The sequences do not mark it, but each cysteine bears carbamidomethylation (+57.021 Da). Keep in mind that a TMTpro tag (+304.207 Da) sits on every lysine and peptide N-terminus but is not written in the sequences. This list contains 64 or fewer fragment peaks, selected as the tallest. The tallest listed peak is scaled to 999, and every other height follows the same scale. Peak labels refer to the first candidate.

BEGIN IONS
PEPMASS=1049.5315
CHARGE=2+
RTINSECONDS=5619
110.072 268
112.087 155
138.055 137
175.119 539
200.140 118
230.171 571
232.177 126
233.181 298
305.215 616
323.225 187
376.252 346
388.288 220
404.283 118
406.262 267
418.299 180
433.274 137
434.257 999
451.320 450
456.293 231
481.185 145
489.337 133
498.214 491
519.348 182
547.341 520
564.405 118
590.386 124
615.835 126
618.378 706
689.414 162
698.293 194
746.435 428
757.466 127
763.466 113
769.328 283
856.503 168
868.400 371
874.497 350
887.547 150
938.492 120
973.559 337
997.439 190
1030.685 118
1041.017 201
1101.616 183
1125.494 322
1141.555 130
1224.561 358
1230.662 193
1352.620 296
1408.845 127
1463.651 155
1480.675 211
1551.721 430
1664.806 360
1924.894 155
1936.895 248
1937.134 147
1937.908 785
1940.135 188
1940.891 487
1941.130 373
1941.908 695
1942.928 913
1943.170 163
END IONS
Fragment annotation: y1 at 175.119, y3 at 498.214, y5 at 698.293, y6 at 769.328, y7 at 868.400, y8 at 997.439, y9 at 1125.494, y10 at 1224.561, y11 at 1352.620, y12 at 1480.675, y13 at 1551.721, y14 at 1664.806, b1 at 434.257, b2 at 547.341, b3 at 618.378, b4 at 746.435, b5 at 874.497, b6 at 973.559, b7 at 1101.616, b8 at 1230.662, y3-NH3 at 481.185, y12-NH3 at 1463.651, a1 at 406.262, a2 at 519.348, a3 at 590.386, prec-NH3²⁺ at 1041.017, immonium R-NH3 at 112.087, cleaved tag at 305.215
Ranked matches:
* ELAQQVQQ(+0.98)VAAEYCR (high)
Calculated mass: 2097.0485 Da
Mass error: -0.0 ppm
Backbone bonds with an ion: 12 of 14
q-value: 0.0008
From protein: Probable ATP-dependent RNA helicase DDX5 (DDX5, P17844)
Species: Homo sapiens
Measured neutral mass: 2097.048 Da
Order taken from the database: A11-E12, Y13-C14

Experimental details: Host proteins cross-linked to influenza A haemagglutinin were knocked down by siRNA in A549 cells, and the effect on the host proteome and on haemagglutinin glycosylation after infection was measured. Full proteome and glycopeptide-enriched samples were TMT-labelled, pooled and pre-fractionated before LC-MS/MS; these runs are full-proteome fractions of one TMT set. The sample: organism: Homo sapiens; influenza A virus; strain: A549; material: cells; fraction: F13. Protein digestion was performed with trypsin. Precursor fragmentation: HCD.